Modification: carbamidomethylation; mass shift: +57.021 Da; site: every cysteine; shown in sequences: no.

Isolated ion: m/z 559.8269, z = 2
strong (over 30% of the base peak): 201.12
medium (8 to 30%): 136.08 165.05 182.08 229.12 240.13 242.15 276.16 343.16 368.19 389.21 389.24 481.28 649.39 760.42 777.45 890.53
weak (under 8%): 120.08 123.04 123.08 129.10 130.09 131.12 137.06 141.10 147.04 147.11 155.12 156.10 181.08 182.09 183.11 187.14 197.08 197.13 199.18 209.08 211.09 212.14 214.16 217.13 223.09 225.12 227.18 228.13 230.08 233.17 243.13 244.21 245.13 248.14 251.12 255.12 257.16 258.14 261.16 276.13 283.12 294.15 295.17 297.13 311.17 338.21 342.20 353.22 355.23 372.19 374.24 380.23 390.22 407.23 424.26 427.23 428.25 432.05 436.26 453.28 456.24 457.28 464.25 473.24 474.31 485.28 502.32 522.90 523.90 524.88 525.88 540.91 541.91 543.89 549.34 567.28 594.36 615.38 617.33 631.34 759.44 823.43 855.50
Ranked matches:
1. DIIQFLLEK | very strong
Chemical formula: C53H87N11O15; Monoisotopic mass: 1117.6383 Da; Error: +0.8 ppm; Intensity explained: 54%; Bond coverage: 7 of 8; Protein: Spatacsin C-terminal domain-containing protein (EHI_196980, C4LVB6)
Fragment assignments: 120.08: imm(F); 129.10: y1-H2O; 130.09: y1-NH3; 147.11: y1; 199.18: int II-CO; 201.12: a2; 214.16: int IQ-CO; 225.12: int LE-H2O; 227.18: int II; 229.12: b2; 233.17: int FL-CO; 242.15: int IQ; 243.13: int LE; 248.14: int QF-CO; 258.14: y2-H2O; 261.16: int FL; 276.13: int QF; 276.16: y2; 342.20: b3; 355.23: int IIQ; 374.24: int FLL; 380.23: y6-H2O++; 389.24: y3; 502.32: y4; 617.33: b5; 649.39: y5; 759.44: y6-H2O; 760.42: y6-NH3; 777.45: y6; 890.53: y7

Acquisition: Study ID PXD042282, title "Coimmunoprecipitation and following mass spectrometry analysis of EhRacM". Species of origin: Entamoeba histolytica HM-1:IMSS. Conditions of this sample: strain: HM-1:IMSS; material: trophozoites; genotype: HA-EhRacM overexpression; treatment: DSP crosslinking; medium: BIS medium; extract: anti-HA co-immunoprecipitation eluate. For digestion, trypsin was used. Which instrument? Orbitrap Fusion Lumos.